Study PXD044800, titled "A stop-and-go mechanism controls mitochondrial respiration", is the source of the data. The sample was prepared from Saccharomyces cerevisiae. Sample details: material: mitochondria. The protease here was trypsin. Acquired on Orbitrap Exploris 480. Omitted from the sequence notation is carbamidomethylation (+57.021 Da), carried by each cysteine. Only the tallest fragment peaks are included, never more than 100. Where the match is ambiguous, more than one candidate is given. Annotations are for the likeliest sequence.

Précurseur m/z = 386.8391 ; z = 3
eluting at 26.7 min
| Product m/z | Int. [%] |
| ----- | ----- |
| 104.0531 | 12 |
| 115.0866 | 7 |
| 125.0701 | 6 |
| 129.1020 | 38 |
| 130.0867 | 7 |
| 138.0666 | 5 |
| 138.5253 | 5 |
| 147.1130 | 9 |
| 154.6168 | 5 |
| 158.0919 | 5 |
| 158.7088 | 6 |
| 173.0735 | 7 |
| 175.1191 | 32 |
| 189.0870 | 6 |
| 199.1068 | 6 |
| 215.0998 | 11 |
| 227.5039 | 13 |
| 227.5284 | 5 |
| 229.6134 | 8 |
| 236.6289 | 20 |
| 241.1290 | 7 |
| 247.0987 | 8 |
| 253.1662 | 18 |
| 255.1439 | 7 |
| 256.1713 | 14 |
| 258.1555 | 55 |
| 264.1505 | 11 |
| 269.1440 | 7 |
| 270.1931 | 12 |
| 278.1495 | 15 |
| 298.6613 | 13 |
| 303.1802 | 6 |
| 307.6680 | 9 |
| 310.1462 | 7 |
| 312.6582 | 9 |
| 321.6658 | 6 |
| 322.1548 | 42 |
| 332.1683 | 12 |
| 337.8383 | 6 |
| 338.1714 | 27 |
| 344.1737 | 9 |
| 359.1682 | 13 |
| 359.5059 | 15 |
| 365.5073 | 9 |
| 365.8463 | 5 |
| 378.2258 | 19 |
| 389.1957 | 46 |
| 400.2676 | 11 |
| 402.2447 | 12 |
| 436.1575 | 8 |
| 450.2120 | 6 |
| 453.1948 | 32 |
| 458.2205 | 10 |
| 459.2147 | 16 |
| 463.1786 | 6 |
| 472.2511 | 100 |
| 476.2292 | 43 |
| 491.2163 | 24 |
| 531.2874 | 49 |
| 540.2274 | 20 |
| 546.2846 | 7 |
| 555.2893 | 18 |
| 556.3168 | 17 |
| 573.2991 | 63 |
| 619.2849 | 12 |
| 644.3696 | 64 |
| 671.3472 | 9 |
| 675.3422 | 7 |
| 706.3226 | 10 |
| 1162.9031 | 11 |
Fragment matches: [(104.0531, "immonium M"), (158.0919, "y1-NH3+"), (175.1191, "y1+"), (236.6289, "b4++"), (253.1662, "b2-NH3+"), (258.1555, "y2-CH4SO+"), (270.1931, "b2+"), (310.1462, "b5++"), (322.1548, "y2+"), (359.1682, "internal-RSD"), (365.5073, "parent-CH4SO+++"), (389.1957, "y3-CH4SO+"), (436.1575, "y7-H2O++"), (453.1948, "y3+"), (472.2511, "b4+"), (476.2292, "y4-CH4SO+"), (540.2274, "y4+"), (555.2893, "b5-CH4SO+"), (619.2849, "b5+"), (706.3226, "b6+")]
Best candidate: IRSDM[Oxidation]SMM[Oxidation]R (confidence 90%); alternatively IRSDM[Oxidation]SM[Oxidation]MR (confidence 10%)
Precursor mass error: -3.2 ppm
Protein: Cytochrome b-c1 complex subunit 1, mitochondrial (COR1, P07256)
Location: 448-456
Taxon: Saccharomyces cerevisiae
Stretches of unproven order: I1-R2, S3-D4